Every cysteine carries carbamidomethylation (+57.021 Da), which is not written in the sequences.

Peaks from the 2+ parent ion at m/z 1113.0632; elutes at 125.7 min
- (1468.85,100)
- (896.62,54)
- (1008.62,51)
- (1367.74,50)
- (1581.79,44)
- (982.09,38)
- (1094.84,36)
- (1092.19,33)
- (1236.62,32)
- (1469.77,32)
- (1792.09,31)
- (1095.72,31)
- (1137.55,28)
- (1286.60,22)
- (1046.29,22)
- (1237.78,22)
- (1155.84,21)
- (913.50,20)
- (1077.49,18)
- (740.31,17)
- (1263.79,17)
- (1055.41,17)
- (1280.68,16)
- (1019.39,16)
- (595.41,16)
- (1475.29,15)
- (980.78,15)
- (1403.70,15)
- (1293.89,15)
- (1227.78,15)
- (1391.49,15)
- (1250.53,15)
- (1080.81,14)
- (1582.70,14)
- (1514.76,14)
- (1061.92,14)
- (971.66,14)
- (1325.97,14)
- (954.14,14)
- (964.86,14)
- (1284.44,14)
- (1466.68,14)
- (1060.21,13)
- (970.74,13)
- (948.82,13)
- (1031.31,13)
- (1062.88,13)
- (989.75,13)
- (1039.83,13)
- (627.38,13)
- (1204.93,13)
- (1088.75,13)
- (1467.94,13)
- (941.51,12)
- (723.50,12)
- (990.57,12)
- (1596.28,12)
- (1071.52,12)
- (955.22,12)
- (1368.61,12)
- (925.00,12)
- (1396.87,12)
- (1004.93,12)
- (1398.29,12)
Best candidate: VYGNPILTMVEGEVKFEGDK
Estimated confidence: 99%
Modified residues: none | Chemical formula: C100H157N23O32S | Calculated monoisotopic mass: 2224.1086 Da | Explained intensity: 48% | Backbone bonds with an ion: 11 of 19 | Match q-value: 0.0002 | Taxon: Staphylococcus aureus | Observed mass: 2224.112 Da
Assigned peaks:
| m/z | ion |
|---|---|
| 595.41 | y5 |
| 627.38 | b6-NH3 |
| 723.50 | y6 |
| 740.31 | b7-NH3 |
| 896.62 | y16(2+) |
| 971.66 | b9-H2O |
| 982.09 | y18(2+) |
| 989.75 | b9 |
| 1008.62 | y9 |
| 1088.75 | b10 |
| 1137.55 | y10 |
| 1236.62 | y11 |
| 1237.78 | y11+i |
| 1367.74 | y12 |
| 1368.61 | y12+i |
| 1403.70 | b13 |
| 1468.85 | y13 |
| 1469.77 | y13+i |
| 1581.79 | y14 |
| 1582.70 | y14+i |
| 1792.09 | y16 |

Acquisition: The sample was sourced from Staphylococcus aureus subsp. aureus str. Newman. Recorded for this sample: strain: Newman; material: cells; medium: chemically defined medium without methionine; treatment: methionine addition after methionine deprivation; dose: 10 mM methionine; time: 240 min after methionine addition; method: Orbitrap Elite, label-free. enzyme=trypsin. Tandem mass spectra were obtained by CID. Fragment tolerance: 0.5 m/z.